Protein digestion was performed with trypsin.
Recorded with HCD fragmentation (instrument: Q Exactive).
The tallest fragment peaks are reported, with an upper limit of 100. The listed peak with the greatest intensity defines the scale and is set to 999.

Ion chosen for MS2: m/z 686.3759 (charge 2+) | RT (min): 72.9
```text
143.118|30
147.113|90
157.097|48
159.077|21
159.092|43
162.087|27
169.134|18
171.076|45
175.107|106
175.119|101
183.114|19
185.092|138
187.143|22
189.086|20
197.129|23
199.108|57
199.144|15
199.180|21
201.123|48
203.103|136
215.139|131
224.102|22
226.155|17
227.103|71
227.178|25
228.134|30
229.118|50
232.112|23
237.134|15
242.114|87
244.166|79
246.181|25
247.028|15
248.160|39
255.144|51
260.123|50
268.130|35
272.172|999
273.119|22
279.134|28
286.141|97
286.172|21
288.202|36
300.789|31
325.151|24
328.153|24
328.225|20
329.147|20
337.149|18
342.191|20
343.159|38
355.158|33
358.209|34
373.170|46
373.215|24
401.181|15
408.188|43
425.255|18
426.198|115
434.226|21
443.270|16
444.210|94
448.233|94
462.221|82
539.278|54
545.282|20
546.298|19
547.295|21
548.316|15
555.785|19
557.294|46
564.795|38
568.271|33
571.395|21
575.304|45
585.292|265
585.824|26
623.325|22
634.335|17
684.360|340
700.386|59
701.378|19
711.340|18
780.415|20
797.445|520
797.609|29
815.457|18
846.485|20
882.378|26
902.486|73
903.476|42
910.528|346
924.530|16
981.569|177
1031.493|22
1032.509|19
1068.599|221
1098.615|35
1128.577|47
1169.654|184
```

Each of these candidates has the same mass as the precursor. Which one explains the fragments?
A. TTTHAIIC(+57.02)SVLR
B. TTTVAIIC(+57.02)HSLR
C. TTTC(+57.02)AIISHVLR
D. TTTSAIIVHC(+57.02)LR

TTTSAIIVHC(+57.02)LR, choice D. A count of matched b and y ions gives 6 for A, 5 for B, 5 for C and 13 for D.

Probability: 0.99
Annotation: y6 = 797.445, y7 = 910.528, y5 = 684.360, y4 = 585.292, y9 = 1068.599, y10 = 1169.654, y8 = 981.569, b2-H2O = 185.092, b2 = 203.103, a2 = 175.107, y1 = 175.119, b3-H2O = 286.141, b5-H2O = 444.210, y3 = 448.233, int. TSA-H2O = 242.114, b5 = 462.221, int. TSA = 260.123, b4-H2O = 373.170, b6-H2O = 557.294, int. TS-H2O = 171.076, b6 = 575.304, y2 = 288.202, y4-NH3 = 568.271, int. II = 227.178, a5 = 434.226, int. II-CO = 199.180, int. SA = 159.077, int. TS = 189.086, y6-NH3 = 780.415, int. VH = 237.134